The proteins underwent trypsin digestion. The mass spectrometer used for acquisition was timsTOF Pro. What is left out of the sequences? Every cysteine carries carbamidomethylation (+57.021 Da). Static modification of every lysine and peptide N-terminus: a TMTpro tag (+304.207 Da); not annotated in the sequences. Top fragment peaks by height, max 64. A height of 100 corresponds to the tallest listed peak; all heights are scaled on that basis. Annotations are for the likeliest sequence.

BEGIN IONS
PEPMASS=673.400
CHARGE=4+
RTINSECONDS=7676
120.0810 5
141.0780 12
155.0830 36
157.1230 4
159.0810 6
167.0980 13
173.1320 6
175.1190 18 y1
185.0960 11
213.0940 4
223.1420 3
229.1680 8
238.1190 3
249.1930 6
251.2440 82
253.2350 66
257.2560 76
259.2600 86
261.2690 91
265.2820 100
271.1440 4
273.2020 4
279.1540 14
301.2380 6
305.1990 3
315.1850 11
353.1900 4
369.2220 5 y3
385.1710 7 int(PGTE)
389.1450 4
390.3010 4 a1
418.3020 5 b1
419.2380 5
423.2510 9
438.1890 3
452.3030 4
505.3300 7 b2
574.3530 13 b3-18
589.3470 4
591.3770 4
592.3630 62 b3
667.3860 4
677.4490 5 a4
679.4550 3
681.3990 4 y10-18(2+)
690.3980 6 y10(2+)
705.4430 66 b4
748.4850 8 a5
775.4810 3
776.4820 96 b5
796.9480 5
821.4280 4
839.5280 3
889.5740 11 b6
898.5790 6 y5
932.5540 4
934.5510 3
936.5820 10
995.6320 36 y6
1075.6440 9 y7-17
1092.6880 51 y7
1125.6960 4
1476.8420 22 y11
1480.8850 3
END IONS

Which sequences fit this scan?
1. LSSLAIIPDPGTEPPPKPPR - 99%

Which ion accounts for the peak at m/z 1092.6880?
m/z 1092.6880 corresponds to y7, i.e. the last 7 residues (PPPKPPR), charge 1+.

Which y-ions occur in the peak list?
y1, y3, y5, y6, y7, y10 and y11.

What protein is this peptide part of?
[F-actin]-monooxygenase MICAL1 (Mical1, A0A9J7JDS3), residues 802 to 821.